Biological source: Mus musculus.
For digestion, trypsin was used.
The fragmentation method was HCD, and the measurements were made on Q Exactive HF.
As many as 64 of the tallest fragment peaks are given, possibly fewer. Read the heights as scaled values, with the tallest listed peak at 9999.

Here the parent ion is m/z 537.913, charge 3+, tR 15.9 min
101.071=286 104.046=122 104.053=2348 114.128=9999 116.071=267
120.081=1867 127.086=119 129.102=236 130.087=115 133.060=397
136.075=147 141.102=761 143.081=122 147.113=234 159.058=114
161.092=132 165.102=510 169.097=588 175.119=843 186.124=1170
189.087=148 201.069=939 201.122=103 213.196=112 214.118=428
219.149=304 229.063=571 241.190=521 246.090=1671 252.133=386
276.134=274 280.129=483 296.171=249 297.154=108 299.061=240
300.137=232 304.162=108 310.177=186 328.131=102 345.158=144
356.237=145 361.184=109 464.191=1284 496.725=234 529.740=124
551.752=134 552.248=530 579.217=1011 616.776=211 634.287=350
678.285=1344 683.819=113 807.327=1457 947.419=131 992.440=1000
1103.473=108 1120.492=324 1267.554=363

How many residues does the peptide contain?
Its length is 12 residues.

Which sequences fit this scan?
1) MNVFQK(cam)EVDC(cam)ER [0.90]

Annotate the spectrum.
101.071 [imm Q]; 104.053 [imm M]; 120.081 [imm F]; 175.119 [y1]; 186.124 [internal NV-CO]; 214.118 [internal NV]; 229.063 [b2-NH3]; 246.090 [b2]; 276.134 [internal FQ]; 304.162 [y2]; 328.131 [b3-NH3]; 345.158 [b3]; 361.184 [internal NVF]; 464.191 [y3]; 496.725 [y7++]; 551.752 [y8-H2O++]; 579.217 [y4]; 634.287 [y9++]; 678.285 [y5]; 683.819 [y10++]; 807.327 [y6]; 992.440 [y7]; 1103.473 [y8-NH3]; 1120.492 [y8]

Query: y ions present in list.
y1, y2, y3, y4, y5, y6, y7, y8, y9 and y10.

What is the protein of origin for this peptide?
NACHT, LRR and PYD domains-containing protein 3 (Nlrp3, Q8R4B8), residues 501 to 512.